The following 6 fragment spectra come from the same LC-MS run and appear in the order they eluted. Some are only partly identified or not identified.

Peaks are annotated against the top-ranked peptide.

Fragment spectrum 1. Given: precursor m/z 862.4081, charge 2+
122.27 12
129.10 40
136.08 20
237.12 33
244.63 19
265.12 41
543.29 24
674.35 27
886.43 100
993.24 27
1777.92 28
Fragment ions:
674.35: y6
886.43: y8 +PD
265.12: b2 +TY
237.12: a2
136.08: immonium Y
Top hit: TYLMNVDPDGTNINR selected as M+1
Match confidence: 55%
Alternatives: TYLMN[+0.9840]VDPDGTNINR (5%); something unlisted (40%)
The extra dalton could be deamidation or an isotope peak.

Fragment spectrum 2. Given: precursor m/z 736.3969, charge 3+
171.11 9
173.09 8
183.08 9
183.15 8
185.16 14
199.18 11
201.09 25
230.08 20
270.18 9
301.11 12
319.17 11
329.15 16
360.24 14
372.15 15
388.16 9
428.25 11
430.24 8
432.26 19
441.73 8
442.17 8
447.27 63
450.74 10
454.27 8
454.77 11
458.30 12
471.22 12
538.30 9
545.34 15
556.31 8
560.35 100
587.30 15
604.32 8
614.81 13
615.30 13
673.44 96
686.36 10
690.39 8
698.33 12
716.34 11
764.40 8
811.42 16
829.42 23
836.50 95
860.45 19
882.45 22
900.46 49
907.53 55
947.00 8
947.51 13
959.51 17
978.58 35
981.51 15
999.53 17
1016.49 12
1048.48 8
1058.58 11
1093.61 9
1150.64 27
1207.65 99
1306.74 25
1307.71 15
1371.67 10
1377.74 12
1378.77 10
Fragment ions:
360.24: y3 +GRK
447.27: y4 +S
560.35: y5 +I
673.44: y6 +L
836.50: y7 +Y
907.53: y8 +A
454.27: y8++
978.58: y9 +A
1093.61: y10 +D
1150.64: y11 +G
1207.65: y12 +G
604.32: y12++
1377.74: y14 +AV
947.00: y18++
201.09: b2 +EA
556.31: b5 +LKN
716.34: b6 +C[+57.0215]
829.42: b7 +L
900.46: b8 +A
450.74: b8++
999.53: b9 +V
614.81: b12++ +GGD
430.24: y4-NH3
183.08: b2-H2O
538.30: b5-H2O
698.33: b6-H2O
811.42: b7-H2O
882.45: b8-H2O
441.73: b8-H2O++
981.51: b9-H2O
173.09: a2
171.11: internal-AV
230.08: internal-GGD
301.11: internal-GGDA
329.15: internal-VGGD
388.16: internal-NC[+57.0215]L
454.77: y8++ iso1
947.51: y18++ iso1
Top hit: EALKNC[+57.0215]LAVGGDAAYLISGRK selected as M+1
Match confidence: 99%
Molecular formula: C95H160N28O30S; Bond coverage: 16 of 20; From protein: Electron transfer flavoprotein small subunit (etfB, E6MI06); Stretches of unproven order: E1-A2, K4-N5, G19-K21

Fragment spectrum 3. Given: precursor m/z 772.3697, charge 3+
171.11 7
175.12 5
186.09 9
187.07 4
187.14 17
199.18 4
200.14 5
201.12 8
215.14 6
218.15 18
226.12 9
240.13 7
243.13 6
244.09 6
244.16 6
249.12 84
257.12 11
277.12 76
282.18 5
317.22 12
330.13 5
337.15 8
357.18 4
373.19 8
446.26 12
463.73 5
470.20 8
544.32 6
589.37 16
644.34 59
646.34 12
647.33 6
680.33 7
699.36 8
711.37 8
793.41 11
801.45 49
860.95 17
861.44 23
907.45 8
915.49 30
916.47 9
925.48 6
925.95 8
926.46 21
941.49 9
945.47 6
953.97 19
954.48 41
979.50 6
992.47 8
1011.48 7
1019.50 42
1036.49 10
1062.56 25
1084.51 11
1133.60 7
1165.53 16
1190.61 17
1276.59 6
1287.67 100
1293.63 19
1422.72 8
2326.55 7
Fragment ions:
218.15: y2 +AK
317.22: y3 +V
446.26: y4 +E
646.34: y6 +AE
793.41: y7 +F
907.45: y8 +N
1036.49: y9 +E
1165.53: y10 +E
1293.63: y11 +K
711.37: y12++ +K
860.95: y15++ +GLE
925.48: y16++ +E
953.97: y17++ +G
1019.50: y18++ +M
277.12: b2 +FE
1084.51: b19++
200.14: y2-H2O
201.12: y2-NH3
1276.59: y11-NH3
916.47: y16-H2O++
945.47: y17-NH3++
249.12: a2
171.11: internal-GL
187.07: internal-GE
215.14: internal-LE-CO
243.13: internal-LE
244.09: internal-EN
330.13: internal-AEE
357.18: internal-GEGL
954.48: y17++ iso1
Top hit: FEMGEGLEKKEENFAEEVAK selected as M+1
Match confidence: 99%
Molecular formula: C101H156N24O36S; Bond coverage: 15 of 19; From protein: Elongation factor Ts (tsf, E6MFE2); Stretches of unproven order: F1-E2, G6-E8, A15-E16

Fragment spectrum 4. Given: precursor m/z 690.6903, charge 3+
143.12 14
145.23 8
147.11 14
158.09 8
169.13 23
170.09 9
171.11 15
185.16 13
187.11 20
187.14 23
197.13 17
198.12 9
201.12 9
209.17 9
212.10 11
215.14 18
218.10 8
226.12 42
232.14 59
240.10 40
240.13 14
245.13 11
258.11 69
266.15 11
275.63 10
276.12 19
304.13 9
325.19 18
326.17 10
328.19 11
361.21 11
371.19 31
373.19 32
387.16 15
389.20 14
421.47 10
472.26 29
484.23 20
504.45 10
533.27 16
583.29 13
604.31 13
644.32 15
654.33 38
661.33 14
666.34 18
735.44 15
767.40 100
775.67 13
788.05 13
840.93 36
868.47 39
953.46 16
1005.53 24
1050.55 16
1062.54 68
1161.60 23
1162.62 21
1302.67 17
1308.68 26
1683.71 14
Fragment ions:
232.14: y2 +GR
484.23: y4 +HD
583.29: y5 +V
654.33: y6 +A
767.40: y7 +I
868.47: y8 +T
1005.53: y9 +H
1062.54: y10 +G
1161.60: y11 +V
1308.68: y12 +F
840.93: y15++ +FPQ
276.12: b3 +SST
389.20: b4 +I
1302.67: b12
158.09: y1-NH3
258.11: b3-H2O
371.19: b4-H2O
361.21: a4
143.12: internal-AV-CO
171.11: internal-AV
187.14: internal-TI-CO
197.13: internal-TI-H2O
198.12: internal-PQ-CO
215.14: internal-TI
226.12: internal-PQ
245.13: internal-FP
373.19: internal-FPQ
666.34: internal-PQFVGH
Top hit: SSTIFPQFVGHTIAVHDGR selected as M+1
Match confidence: 99%
Molecular formula: C93H141N27O27; Bond coverage: 12 of 18; From protein: Small ribosomal subunit protein uS19 (rpsS, E6MHM2); Stretches of unproven order: S1-T3, F5-Q7, H16-D17, G18-R19

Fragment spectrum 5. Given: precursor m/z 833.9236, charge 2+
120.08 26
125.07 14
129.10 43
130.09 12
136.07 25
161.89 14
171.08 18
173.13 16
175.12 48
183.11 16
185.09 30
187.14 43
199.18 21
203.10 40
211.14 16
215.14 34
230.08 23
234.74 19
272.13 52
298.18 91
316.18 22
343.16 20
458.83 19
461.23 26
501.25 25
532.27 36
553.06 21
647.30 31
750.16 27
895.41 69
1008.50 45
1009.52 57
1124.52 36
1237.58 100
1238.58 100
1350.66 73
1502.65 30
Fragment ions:
175.12: y1 +R
532.27: y4 +IED
647.30: y5 +D
895.41: y7 +TF
1008.50: y8 +L
1237.58: y10 +ND
1350.66: y11 +L
203.10: b2 +TT
316.18: b3 +I
185.09: b2-H2O
298.18: b3-H2O
187.14: internal-TI-CO
215.14: internal-TI
230.08: internal-ND
343.16: internal-LND
120.08: immonium F
1238.58: y10 iso1
Top hit: TTILNDLTFDIEDR selected as M+1
Match confidence: 99%
Molecular formula: C72H116N18O27; Bond coverage: 8 of 13; From protein: Quaternary amine transport ATP-binding protein (opuBA, E6MIB7); Stretches of unproven order: N5-D6, T8-F9, I11-D13

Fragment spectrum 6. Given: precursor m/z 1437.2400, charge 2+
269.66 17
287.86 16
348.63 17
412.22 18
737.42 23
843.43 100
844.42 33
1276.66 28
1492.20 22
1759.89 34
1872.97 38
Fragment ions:
843.43: y8
1759.89: y17
1872.97: y18 +I
412.22: b5-H2O
Top hit: GVTTAEEAAAVIGEGLQAFTIPGSVAEQR selected as M+1
Match confidence: 60%
Alternatives: something unlisted (40%)

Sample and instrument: The study covers Anaerostipes caccae and Pseudoramibacter alactolyticus. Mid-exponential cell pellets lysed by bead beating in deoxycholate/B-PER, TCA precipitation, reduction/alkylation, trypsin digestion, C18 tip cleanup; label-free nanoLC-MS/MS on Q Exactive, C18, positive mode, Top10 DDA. Sample details: material: cells; time: mid-exponential phase. Protease used: trypsin. How were the spectra acquired? On Q Exactive, using HCD.